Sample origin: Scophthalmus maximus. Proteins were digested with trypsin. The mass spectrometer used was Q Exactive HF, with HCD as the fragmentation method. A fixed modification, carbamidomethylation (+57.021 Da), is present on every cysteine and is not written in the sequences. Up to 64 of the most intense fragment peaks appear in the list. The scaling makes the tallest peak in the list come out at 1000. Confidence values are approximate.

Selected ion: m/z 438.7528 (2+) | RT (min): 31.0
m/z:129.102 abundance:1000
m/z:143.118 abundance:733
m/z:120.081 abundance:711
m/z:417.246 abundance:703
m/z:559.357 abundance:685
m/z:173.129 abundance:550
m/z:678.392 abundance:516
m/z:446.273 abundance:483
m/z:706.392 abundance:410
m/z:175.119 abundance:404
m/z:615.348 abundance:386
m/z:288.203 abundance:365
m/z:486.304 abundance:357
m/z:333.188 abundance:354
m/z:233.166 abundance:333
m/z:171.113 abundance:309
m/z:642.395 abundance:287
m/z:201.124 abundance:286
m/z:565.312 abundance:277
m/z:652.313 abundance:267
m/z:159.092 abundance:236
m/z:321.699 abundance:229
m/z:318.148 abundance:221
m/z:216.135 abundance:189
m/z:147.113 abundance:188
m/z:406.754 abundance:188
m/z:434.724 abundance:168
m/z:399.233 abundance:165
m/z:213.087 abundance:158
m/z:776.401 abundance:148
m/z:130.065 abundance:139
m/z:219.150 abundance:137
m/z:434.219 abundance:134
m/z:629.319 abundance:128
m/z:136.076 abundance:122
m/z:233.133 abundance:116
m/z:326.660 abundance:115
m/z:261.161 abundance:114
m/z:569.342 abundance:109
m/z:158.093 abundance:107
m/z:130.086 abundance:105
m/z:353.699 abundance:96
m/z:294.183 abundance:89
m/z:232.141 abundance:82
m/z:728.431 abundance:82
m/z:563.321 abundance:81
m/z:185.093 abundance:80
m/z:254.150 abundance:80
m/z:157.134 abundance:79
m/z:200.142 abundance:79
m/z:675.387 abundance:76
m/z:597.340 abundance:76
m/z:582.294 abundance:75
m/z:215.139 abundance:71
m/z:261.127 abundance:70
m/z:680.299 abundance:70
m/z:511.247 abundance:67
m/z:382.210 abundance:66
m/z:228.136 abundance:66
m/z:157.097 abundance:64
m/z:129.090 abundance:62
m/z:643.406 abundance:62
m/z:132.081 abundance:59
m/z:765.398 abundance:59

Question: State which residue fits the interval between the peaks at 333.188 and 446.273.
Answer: The gap comes to 113.085. The residue that fits is leucine or isoleucine (L/I), residue mass 113.084.

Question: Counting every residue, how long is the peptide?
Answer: 8 residues long.

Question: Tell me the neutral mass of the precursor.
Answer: 875.491 Da, found by subtracting 1.00728 from the m/z and multiplying the difference by 2.

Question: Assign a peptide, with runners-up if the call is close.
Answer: GLM[Oxidation]LLTGR
Reliability: almost certain, 99%

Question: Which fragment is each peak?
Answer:
a2	143.118
y5	559.357
y4	446.273
y6	706.392
y1	175.119
y3	333.188
b2	171.113
y6-CH4SO	642.395
y6-CH4SO++	321.699
b3	318.148
precursor-CH4SO++	406.754
y1-NH3	158.093
y6++	353.699
y2	232.141
b3-CH4SO	254.150

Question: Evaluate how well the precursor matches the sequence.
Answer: The calculated m/z comes out at 438.7522, for an error of +1.3 ppm.

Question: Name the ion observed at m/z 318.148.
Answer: The peak at m/z 318.148 is assigned to b3, which represents the first 3 residues (GLM), charge 1+.

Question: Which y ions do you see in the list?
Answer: y1, y2, y3, y4, y5 and y6.